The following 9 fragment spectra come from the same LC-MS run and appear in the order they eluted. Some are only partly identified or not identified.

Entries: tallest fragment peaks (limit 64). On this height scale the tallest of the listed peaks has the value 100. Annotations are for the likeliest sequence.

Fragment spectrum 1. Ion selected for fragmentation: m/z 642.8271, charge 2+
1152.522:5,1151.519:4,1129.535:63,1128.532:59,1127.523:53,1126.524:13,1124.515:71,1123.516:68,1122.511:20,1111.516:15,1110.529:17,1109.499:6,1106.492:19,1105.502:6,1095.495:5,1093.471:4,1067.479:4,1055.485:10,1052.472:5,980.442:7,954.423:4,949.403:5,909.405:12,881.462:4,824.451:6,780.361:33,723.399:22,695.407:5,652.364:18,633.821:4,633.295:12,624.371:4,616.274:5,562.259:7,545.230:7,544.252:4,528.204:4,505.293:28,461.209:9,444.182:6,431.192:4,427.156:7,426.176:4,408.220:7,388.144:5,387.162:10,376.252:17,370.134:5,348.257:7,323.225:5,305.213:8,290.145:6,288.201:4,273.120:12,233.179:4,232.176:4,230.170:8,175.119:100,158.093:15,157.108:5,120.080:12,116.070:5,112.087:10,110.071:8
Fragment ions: y1 +R 175.119, y2 +D 290.145, y4 +GN 461.209, y5 +T 562.259, y6 +A 633.295, y7 +F 780.361, y8 +E 909.405, b1 +(tmtpro)-A 376.252, b2 +E 505.293, b3 +F 652.364, b4 +A 723.399, b5 +T 824.451, b6 +G 881.462, b8 +ND 1110.529, y1-18 157.108, y1-17 158.093, y2-17 273.120, y3-17 387.162, y4-17 444.182, y5-18 544.252, y5-17 545.230, y6-17 616.274, a1 348.257, a3 624.371, a4 695.407, p-18^2 633.821, internal TGND 388.144, imm R-17 112.087, imm F 120.080, whole tag 305.213
First choice: (tmtpro)-AEFATGNDR - 99%
Mods: a TMTpro tag on the N-terminus
Formula: C48[13C]7H86N14[15N]2O19
Intensity explained: 44%
Protein: 14-3-3 protein epsilon (YWHAE, P62258)
Measured neutral mass: 1283.640 Da
Peptide ends: one end was not made by the enzyme

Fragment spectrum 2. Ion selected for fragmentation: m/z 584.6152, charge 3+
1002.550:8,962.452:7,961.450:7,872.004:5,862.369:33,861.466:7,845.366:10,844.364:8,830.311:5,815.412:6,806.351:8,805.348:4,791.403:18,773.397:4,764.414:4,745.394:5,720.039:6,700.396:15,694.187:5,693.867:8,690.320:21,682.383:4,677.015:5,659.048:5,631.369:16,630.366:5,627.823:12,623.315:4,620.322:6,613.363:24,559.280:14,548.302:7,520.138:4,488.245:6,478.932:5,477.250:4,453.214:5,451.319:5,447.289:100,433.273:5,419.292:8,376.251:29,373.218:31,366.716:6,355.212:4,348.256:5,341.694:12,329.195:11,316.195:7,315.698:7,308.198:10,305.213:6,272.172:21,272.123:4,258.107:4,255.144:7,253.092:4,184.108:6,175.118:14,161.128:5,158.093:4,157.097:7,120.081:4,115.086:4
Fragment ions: y1 +R 175.118, y2 +P 272.172, y3 +T 373.218, y4 +D 488.245, y5 +A 559.280, y6 +M 690.320, y7 +D 805.348, y8 +G 862.369, b1 +(tmtpro)-A 376.251, b2 +A 447.289, b4 +PS 631.369, b5 +C(cam) 791.403, y1-17 158.093, y2-17 255.144, y3-18 355.212, y8-18 844.364, b4-18 613.363, b5-18 773.397, a1 348.256, a2 419.292, internal VG 157.097, internal VGD 272.123, whole tag 305.213
First choice: (tmtpro)-AAPSC(cam)VGDMADTPR - 99%
Mods: a TMTpro tag on the N-terminus and carbamidomethylation on C5
Formula: C65[13C]7H119N19[15N]2O25S2
Intensity explained: 60%
Protein: Septin-9 (SEPTIN9, Q9UHD8)
Measured neutral mass: 1750.824 Da
Peptide ends: one end was not made by the enzyme

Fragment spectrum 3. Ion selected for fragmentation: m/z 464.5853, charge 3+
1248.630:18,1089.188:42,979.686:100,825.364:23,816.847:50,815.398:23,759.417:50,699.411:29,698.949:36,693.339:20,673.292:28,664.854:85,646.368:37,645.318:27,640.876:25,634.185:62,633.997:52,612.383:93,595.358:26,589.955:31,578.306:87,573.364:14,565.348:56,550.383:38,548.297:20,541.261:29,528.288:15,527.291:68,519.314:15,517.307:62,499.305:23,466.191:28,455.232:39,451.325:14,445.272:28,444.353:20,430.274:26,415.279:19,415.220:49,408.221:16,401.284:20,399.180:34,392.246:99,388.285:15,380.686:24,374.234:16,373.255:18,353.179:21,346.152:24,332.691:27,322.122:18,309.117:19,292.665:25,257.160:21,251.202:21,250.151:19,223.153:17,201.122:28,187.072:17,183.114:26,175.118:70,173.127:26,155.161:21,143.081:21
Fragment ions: y1 +R 175.118, y3 +VV 373.255, y4 +G 430.274, y5 +S(-h2o) 499.305, y5^2 250.151, y6 +L 612.383, y7 +S 699.411, b1 +(tmtpro)-S 392.246, b3 +AD 578.306, b4 +D 693.339, y2-17 257.160, y6-17 595.358, b2-18 445.272
First choice: (tmtpro)-SADDSLS(-h2o)GVVR - 45%; (tmtpro)-SADDS(-h2o)LSGVVR - 25%
Measured neutral mass: 1390.734 Da

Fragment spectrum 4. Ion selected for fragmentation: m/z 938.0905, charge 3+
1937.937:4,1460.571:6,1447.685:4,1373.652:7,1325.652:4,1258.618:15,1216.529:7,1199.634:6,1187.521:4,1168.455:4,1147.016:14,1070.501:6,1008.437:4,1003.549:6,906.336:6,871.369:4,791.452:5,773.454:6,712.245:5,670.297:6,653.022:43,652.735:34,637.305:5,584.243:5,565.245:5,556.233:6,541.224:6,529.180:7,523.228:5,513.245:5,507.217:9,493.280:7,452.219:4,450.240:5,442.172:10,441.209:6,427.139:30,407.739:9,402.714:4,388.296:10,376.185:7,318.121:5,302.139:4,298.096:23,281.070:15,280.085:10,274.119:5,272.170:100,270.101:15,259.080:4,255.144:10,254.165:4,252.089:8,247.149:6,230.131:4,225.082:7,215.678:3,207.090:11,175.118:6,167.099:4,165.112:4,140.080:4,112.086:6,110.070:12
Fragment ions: y1 +R 175.118, y2 +P 272.170, y5^2 +TDD 302.139, y17^2 1070.501, b2 +C(cam)H 298.096, b3 +E 427.139, b9 1168.455, y2-17 255.144, b2-18 280.085, b18-18^2 1147.016, a2 270.101, internal EFV 376.185, internal HEFV 513.245, imm H 110.070, imm R-17 112.086
First choice: C(cam)HEFVTFSC(cam)PGADK(tmtpro)GPDTDDPR - 90%
Mods: carbamidomethylation on C1, carbamidomethylation on C9 and a TMTpro tag on K14
Formula: C113[13C]7H179N31[15N]2O41S2
Intensity explained: 41%
Protein: Protein kinase C alpha type (PRKCA, P17252)
Measured neutral mass: 2811.250 Da

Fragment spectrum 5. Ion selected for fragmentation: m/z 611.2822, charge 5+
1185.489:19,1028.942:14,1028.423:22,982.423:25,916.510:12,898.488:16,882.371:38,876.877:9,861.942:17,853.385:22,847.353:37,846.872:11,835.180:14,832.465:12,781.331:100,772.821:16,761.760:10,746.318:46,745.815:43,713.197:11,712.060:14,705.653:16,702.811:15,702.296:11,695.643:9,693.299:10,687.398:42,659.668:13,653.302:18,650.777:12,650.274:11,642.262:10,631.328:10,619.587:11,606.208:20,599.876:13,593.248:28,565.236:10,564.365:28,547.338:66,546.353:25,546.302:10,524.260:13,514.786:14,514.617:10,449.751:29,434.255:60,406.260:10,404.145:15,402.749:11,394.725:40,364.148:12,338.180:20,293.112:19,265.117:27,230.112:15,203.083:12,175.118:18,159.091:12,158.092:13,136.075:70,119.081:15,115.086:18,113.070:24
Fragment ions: y1 +R 175.118, y2 +Y 338.180, y3 +W 524.260, y4 +E 653.302, y6 +AE 853.385, y7 +E 982.423, b1 +(tmtpro)-E 434.255, b2 +I 547.338, b4^2 +RT 402.749, y1-17 158.092, a1 406.260, internal YEA 364.148, imm Y 136.075, imm W 159.091
First choice: (tmtpro)-EIRTQYEAM(ox)ASSNMHEAEEWYR selected as M+1 - 45%; (tmtpro)-EIRTQYEAMASSNM(ox)HEAEEWYR selected as M+1 - 45%
Protein: Glial fibrillary acidic protein (GFAP, P14136)
Measured neutral mass: 3051.375 Da (M+1 peak)

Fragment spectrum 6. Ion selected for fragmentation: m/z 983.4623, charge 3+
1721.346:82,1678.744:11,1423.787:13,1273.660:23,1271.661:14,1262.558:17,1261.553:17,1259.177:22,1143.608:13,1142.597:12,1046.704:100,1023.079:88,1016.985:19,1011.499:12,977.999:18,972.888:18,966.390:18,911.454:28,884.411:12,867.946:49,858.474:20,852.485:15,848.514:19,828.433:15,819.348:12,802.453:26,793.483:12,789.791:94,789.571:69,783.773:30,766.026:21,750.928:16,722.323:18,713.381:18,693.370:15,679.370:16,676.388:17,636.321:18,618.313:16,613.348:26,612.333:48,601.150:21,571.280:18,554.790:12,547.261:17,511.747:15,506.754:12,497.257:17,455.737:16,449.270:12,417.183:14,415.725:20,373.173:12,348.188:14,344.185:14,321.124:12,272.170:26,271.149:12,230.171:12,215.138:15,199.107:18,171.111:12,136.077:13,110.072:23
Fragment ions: y2 +PR 272.170, y8 966.390, y11 +PTP 1261.553, b2 +(tmtpro)-SG 449.270, b3 +Y 612.333, b4 +T 713.381, b8 1142.597, b9 +E 1271.661, b6-17 911.454, b7-18 1011.499, imm Y 136.077, b8 13C 1143.608, y11 13C 1262.558
First choice: (tmtpro)-SGYTQSTIEISSEPTPMDEMSTPR - 75%
Measured neutral mass: 2947.365 Da

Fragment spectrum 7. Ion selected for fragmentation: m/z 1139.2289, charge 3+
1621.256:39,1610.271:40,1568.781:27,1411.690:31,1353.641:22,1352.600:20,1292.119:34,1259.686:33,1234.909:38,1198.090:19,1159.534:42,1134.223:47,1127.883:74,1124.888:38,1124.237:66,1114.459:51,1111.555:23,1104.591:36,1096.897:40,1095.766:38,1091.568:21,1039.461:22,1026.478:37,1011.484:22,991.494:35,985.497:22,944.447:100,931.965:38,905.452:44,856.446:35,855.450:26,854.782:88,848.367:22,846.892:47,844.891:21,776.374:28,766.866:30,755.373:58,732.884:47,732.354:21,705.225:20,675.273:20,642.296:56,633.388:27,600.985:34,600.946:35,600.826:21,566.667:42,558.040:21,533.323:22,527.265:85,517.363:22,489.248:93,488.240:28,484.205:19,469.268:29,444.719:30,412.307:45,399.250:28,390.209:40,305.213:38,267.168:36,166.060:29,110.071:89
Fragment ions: y4 390.209, y5 +H 527.265, y6 +D 642.296, y7 +I 755.373, y9 +HV 991.494, y10 +I 1104.591, b2 +(tmtpro)-LD 533.323, b5 +QED 905.452, b9 1259.686, a3 633.388, internal PVDDG 484.205, imm H 110.071, whole tag 305.213
First choice: (tmtpro)-LDQEDALLGSYPVDDGC(cam)RIHVIDHSGAR selected as M+3 - 90%
Mods: a TMTpro tag on the N-terminus and carbamidomethylation on C17
Formula: C139[13C]7H231N41[15N]2O49S
Intensity explained: 24%
Protein: Tubulin-folding cofactor B (TBCB, Q99426)
Measured neutral mass: 3414.665 Da (M+3 peak)

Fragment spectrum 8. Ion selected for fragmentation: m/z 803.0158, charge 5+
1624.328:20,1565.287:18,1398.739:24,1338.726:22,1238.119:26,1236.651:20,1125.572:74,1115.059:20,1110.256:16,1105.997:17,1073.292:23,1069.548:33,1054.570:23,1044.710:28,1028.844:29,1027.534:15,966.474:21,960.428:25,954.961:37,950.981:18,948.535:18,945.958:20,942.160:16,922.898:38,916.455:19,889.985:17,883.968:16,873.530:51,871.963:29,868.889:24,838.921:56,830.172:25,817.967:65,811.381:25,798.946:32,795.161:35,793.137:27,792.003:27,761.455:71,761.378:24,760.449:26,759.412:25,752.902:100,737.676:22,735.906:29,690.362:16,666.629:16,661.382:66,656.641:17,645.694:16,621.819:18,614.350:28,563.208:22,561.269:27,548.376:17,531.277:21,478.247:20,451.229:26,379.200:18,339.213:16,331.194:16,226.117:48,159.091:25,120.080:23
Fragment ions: y9^2 478.247, y10 +V 1054.570, y21^2 1125.572, y24^2 +PGA 1238.119, b3 +(tmtpro)-QVE 661.382, b4 +V 760.449, b5 +I 873.530, y13-18^2 690.362, y18-17^2 954.961, b4 13C 761.455
First choice: (tmtpro)-QVEVIVDTGAM(ox)APGAPQVQAEEAELTVEAGHTATLR selected as M+2 - 40%; (tmtpro)-QVEVIVDTGAMAP(ox)GAPQVQAEEAELTVEAGHTATLR selected as M+2 - 20%
Measured neutral mass: 4010.043 Da (M+2 peak)

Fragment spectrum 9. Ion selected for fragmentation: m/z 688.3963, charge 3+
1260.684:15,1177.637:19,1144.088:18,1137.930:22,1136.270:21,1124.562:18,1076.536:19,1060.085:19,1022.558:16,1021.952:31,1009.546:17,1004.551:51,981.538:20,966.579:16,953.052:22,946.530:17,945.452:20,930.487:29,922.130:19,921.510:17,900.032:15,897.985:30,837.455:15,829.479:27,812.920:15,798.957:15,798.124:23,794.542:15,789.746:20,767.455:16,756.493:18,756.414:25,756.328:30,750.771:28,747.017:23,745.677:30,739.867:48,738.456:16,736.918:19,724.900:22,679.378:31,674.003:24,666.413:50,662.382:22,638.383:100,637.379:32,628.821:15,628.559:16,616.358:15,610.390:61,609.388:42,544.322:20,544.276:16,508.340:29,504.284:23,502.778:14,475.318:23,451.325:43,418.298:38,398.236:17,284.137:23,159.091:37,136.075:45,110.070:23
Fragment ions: y1 +K(tmtpro) 451.325, y2 +G 508.340, y3 +T 609.388, y4 +G 666.413, y5 +Y 829.479, b1 +(tmtpro)-I 418.298, b2 +G 475.318, b3 +Y 638.383, b5 +PW 921.510, b6 +T 1022.558, b6-18 1004.551, a3 610.390, imm Y 136.075, imm W 159.091
First choice: (tmtpro)-IGYPWTLVYGTGK(tmtpro) - 99%
Mods: a TMTpro tag on the N-terminus and a TMTpro tag on K13
Formula: C87[13C]14H153N17[15N]4O24
Intensity explained: 35%
Protein: Oxidation resistance protein 1 (OXR1, Q8N573)
Measured neutral mass: 2062.167 Da
Peptide ends: one end was not made by the enzyme

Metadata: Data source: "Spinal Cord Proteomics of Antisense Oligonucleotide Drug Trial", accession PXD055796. organism=Homo sapiens. Recorded for this sample: run type: fraction series; material: spinal cord tissue; extract: high-pH reversed-phase peptide fraction; fraction: 49. Protein digestion was performed with trypsin. Mass spectrometer Orbitrap Astral, fragmentation HCD.